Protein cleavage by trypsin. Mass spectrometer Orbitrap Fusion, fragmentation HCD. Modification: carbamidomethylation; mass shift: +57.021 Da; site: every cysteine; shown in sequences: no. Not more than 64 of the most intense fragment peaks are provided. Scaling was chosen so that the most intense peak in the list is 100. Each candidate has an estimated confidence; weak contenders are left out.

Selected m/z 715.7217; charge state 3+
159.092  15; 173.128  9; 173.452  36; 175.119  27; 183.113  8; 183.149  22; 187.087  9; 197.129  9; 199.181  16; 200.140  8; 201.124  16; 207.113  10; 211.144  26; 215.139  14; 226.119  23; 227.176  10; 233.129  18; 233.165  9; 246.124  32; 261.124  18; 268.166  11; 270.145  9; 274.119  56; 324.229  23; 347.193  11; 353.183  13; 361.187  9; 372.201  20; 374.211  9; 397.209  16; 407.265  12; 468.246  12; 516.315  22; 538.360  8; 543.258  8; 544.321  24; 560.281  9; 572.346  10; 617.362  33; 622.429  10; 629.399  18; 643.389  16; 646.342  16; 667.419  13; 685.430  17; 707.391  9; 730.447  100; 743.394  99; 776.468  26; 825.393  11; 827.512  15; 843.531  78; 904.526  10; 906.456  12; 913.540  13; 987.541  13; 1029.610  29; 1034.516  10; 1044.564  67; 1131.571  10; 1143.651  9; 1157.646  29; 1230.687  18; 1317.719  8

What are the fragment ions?
183.149  a2
211.144  b2
226.119  PGA internal
268.166  PGL internal
324.229  b3
347.193  y3
372.201  y7(2+)
397.209  PGLE internal
468.246  PGLEA internal
538.360  b5
543.258  PGAYPG internal
572.346  PILTF internal
646.342  y6
667.419  b6-18
685.430  b6
743.394  y7
906.456  y8
913.540  b8
1034.516  y10
1131.571  y11

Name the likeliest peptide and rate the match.
LPILTFIDTPGAYPGLEAEK
Estimated confidence: firm, 99%
Other contenders: n/a
Likely interfering peptide: LSSNWILTEVLR [z=2] - y1 175.119, b2 201.124, y4 516.315, y5 617.362, y6 730.447, y7 843.531, y8 1029.610, y9 1143.651, y10 1230.687, y11 1317.719